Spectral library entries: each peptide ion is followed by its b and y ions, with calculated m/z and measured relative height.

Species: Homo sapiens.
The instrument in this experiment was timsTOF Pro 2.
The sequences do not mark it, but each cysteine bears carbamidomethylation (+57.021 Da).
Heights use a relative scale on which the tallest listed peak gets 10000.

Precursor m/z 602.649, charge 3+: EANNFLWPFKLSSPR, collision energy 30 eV
466.272 10000 [y(8)^2]
576.241 6479 [b(5)]
559.311 5557 [y(9)^2]
615.853 5557 [y(10)^2]
834.483 5371 [y(7)]
559.320 4629 [y(5)]
687.415 4629 [y(6)]
803.430 4075 [y(13)^2]
931.536 3889 [y(8)]
446.236 1852 [y(4)]

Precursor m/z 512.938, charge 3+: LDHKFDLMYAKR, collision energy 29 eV
537.314 10000 [y(4)]
374.251 5874 [y(3)]
668.355 4243 [y(5)]
269.161 2427 [y(4)^2]
781.439 1630 [y(6)]
756.367 1324 [b(6)]
334.681 1313 [y(5)^2]
435.229 1219 [b(7)^2]
641.341 1219 [b(5)]
378.687 1184 [b(6)^2]
1043.534 1125 [y(8)]
366.177 1114 [b(3)]
896.466 1114 [y(7)]
321.174 961 [b(5)^2]
303.214 903 [y(2)]
494.272 797 [b(4)]
391.223 774 [y(6)^2]
229.118 715 [b(2)]
522.271 692 [y(8)^2]
1171.629 657 [y(9)]
586.318 586 [y(9)^2]
869.452 574 [b(7)]
448.737 516 [y(7)^2]
500.750 469 [b(8)^2]
1000.492 457 [b(8)]
654.848 446 [y(10)^2]
1163.555 399 [b(9)]
712.361 363 [y(11)^2]
582.281 246 [b(9)^2]

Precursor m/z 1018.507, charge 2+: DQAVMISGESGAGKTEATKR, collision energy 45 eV
414.198 10000 [b(4)]
1018.564 7344 [y(10)]
604.341 6562 [y(5)]
1622.817 5156 [y(16)]
890.505 4531 [y(8)]
658.323 4375 [b(6)]
961.543 4062 [y(9)]
244.093 3750 [b(2)]
1378.692 3281 [y(14)]
1105.596 1719 [y(11)]
545.239 1562 [b(5)]

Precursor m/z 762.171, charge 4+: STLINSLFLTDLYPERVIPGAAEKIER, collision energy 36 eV
970.532 10000 [y(9)]
864.476 9829 [y(15)^2]
545.341 8794 [y(4)]
1085.597 7759 [y(19)^2]
816.457 6206 [y(7)]
485.769 5518 [y(9)^2]
745.420 4482 [y(6)]
782.944 3794 [y(14)^2]
1029.055 3621 [y(18)^2]
1215.673 3621 [y(21)^2]
302.171 2241 [b(3)]

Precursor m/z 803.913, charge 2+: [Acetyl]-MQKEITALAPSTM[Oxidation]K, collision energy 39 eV
579.281 10000 [y(5)]
650.318 3040 [y(6)]
482.228 2634 [y(4)]
1177.613 2634 [y(11)]
294.148 2365 [y(2)]
935.487 2162 [y(9)]
395.196 1689 [y(3)]
763.402 743 [y(7)]
834.439 676 [y(8)]
1048.571 676 [y(10)]